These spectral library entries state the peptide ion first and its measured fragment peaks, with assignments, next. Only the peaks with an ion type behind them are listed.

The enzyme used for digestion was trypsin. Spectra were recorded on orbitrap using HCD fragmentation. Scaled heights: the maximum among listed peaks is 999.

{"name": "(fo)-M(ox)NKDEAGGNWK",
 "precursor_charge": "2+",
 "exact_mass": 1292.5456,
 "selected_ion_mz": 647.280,
 "peak_mz": [101.071, 129.067, 129.103, 130.087, 147.113, 159.092, 176.038, 186.088, 226.083, 290.082, 315.131, 316.166, 333.194, 430.207, 447.237, 469.206, 504.258, 533.204, 561.280, 598.249, 615.284, 632.317, 662.247, 743.350, 761.360, 859.368, 876.389, 961.366, 1004.478],
 "intensity": [54, 87, 722, 285, 510, 999, 152, 120, 74, 50, 126, 101, 291, 51, 52, 114, 71, 86, 231, 75, 75, 209, 71, 61, 208, 69, 422, 76, 59],
 "annotation": ["internal-AG-CO", "internal-AG", "y1-H2O", "y1-NH3", "y1", "Imm-W", "b1", "internal-AGG", "b2-CH4SO", "b2", "internal-EAGG", "y2-NH3", "y2", "y3-NH3", "y3", "b4-CH4SO", "y4", "b4", "y5", "b5-CH4SO", "y6-NH3", "y6", "b5", "y7-H2O", "y7", "y8-NH3", "y8", "b9", "y9"]}
Assignment confidence: 0.90